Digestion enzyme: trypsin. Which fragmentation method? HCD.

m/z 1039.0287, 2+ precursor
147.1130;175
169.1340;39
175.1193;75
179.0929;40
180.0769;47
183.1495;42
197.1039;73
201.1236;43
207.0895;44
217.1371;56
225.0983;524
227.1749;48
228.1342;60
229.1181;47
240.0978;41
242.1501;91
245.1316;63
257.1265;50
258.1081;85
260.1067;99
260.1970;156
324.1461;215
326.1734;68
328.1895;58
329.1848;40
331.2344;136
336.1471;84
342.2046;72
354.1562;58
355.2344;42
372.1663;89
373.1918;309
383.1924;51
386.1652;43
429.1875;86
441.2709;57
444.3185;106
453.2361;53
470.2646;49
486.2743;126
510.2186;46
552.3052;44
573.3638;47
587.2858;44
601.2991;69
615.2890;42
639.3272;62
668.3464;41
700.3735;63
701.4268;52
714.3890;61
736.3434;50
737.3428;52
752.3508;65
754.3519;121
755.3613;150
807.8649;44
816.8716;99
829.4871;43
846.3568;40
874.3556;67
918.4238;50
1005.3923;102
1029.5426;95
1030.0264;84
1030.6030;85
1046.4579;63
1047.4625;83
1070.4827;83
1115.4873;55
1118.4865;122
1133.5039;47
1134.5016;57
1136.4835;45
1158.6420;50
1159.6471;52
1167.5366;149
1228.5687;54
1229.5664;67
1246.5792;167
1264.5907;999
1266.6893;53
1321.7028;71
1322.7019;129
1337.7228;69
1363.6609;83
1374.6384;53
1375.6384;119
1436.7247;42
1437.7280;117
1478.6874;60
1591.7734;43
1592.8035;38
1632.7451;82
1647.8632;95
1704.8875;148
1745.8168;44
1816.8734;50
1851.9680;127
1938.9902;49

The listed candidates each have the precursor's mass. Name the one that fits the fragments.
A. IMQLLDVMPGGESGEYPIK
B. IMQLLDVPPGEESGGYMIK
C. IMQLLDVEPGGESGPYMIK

Choice B, IMQLLDVPPGEESGGYMIK.

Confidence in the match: probable
Matched peaks:
1264.5907: y12
373.1918: b3
147.1130: y1
1246.5792: y12-H2O
260.1970: y2
1167.5366: y11
486.2743: b4
1030.0264: precursor-H2O++
1363.6609: y13
1070.4827: y10
342.2046: int LLD
245.1316: b2
714.3890: b6
1478.6874: y14
328.1895: int LDV
441.2709: int LLDV
217.1371: a2
470.2646: int QLLD
510.2186: int PPGEE
1591.7734: y15
355.2344: int QLL
668.3464: y6